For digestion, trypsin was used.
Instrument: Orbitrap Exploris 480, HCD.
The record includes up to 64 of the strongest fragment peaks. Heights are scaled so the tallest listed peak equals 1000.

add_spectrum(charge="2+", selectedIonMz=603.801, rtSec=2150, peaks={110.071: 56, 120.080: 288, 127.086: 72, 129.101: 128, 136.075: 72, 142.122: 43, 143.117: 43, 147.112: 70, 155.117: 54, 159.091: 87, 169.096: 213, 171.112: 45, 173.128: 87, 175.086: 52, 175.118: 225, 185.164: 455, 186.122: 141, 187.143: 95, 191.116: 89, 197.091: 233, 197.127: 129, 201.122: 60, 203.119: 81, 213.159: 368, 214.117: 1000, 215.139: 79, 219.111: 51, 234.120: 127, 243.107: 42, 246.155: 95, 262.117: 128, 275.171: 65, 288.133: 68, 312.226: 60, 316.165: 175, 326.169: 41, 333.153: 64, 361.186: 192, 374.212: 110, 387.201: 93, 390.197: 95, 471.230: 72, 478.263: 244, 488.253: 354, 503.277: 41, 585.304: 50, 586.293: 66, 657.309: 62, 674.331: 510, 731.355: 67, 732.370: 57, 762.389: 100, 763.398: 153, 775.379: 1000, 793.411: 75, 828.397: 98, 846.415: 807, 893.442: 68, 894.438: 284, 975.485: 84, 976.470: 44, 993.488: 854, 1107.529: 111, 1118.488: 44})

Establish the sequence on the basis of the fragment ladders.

For the precursor at m/z 603.801 in charge state 2+, the neutral mass is 1205.587 Da.

y series, C-terminal end first, starting from the mass of water plus a proton (19.018):
y1 175.118: +156.100 = R
y2 246.155: +71.037 = A
y3 374.212: +128.057 = Q
y4 488.253: +114.041 = N
y5 674.331: +186.078 = W
y6 775.379: +101.048 = T
y7 846.415: +71.036 = A
y8 993.488: +147.073 = F
y9 1107.529: +114.041 = N
Last y -> MH+ (whole peptide): 99.07 = V

The b series is read from the N-terminus and starts from a proton (1.007):
b2 214.117: +213.110 = perhaps G + R, or N + V (order unknown)
b3 361.186: +147.069 = F

The peptide comes out as VNFATWNQAR, calculated mass 1205.594 Da.

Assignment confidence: 99%
Annotated peaks: 120.080 is imm. F | 159.091 is imm. W | 175.118 is y1 | 186.122 is a2 | 191.116 is int. FA-CO | 197.091 is b2-NH3 | 214.117 is b2 | 219.111 is int. FA | 234.120 is int. NF-CO | 243.107 is int. NQ | 246.155 is y2 | 262.117 is int. NF | 288.133 is int. TW | 333.153 is int. NFA | 361.186 is b3 | 374.212 is y3 | 471.230 is y4-NH3 | 488.253 is y4 | 657.309 is y5-NH3 | 674.331 is y5 | 775.379 is y6 | 828.397 is y7-H2O | 846.415 is y7 | 993.488 is y8 | 1107.529 is y9
Probable second peptide in the scan: VIVMSATLDAGK/2 at m/z 602.83, with 147.112 is y1 | 213.159 is b2 | 275.171 is y3 | 312.226 is b3 | 390.197 is y4 | 503.277 is y5 | 762.389 is y8